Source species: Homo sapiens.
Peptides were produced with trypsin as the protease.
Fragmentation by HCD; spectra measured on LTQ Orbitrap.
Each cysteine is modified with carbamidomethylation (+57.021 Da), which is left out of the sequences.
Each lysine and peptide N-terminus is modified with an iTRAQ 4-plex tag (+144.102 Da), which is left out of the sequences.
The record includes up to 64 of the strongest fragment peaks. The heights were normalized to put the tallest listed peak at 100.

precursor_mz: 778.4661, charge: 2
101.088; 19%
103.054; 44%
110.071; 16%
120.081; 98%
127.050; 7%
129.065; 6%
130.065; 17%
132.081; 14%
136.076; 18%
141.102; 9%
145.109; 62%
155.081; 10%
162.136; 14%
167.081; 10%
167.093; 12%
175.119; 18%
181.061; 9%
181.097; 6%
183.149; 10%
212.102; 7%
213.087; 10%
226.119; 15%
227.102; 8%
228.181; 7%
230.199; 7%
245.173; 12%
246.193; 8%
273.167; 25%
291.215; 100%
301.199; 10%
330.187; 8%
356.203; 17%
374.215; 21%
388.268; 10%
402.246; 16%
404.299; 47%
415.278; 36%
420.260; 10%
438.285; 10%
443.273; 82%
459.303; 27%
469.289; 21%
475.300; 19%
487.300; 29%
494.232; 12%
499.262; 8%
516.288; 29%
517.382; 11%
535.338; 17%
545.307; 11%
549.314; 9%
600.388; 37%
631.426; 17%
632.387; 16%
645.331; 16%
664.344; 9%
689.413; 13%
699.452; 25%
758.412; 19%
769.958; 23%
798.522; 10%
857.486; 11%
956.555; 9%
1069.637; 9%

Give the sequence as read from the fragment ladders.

The neutral mass calculated from the precursor m/z 778.4661 and charge 2+ is 1554.918 Da.

y ladder, starting at 19.018 for water plus a proton, read from the C-terminus:
y1 175.119: +156.101 = R
y3 402.246: +227.127 = a gap, perhaps A + R, or L/I + N, or Q + V
y4 516.288: +114.042 = N
y5 645.331: +129.043 = E
y6 758.412: +113.081 = L/I
y7 857.486: +99.074 = V
y8 956.555: +99.069 = V
y9 1069.637: +113.082 = L/I
Delta (MH+ - last y): 486.29 = a gap, perhaps R + W, after taking off the terminal +144.10

Reading the b ions from the N-terminus, with a proton (1.007) as the start:
b1 273.167: +272.160 = Q with the terminal +144.10
b2 374.215: +101.048 = T
b3 487.300: +113.085 = L/I
b4 600.388: +113.088 = L/I
b5 699.452: +99.064 = V
b6 798.522: +99.070 = V

Partial sequence: QTLLVVLEN[gap 227.127]R. I and L are not distinguished.

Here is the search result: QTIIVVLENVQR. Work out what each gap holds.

227.127 = VQ (calculated 227.127)
Its calculated mass is 1554.922 Da, and the precursor gives 1554.918.

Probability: 99%
Fragment annotation: 145.109 [cleaved tag], 175.119 [y1], 245.173 [a1], 273.167 [b1], 356.203 [b2-18], 374.215 [b2], 402.246 [y3], 459.303 [a3], 469.289 [b3-18], 487.300 [b3], 499.262 [y4-17], 516.288 [y4], 600.388 [b4], 645.331 [y5], 699.452 [b5], 758.412 [y6], 769.958 [parent-17^2], 798.522 [b6], 857.486 [y7], 956.555 [y8], 1069.637 [y9]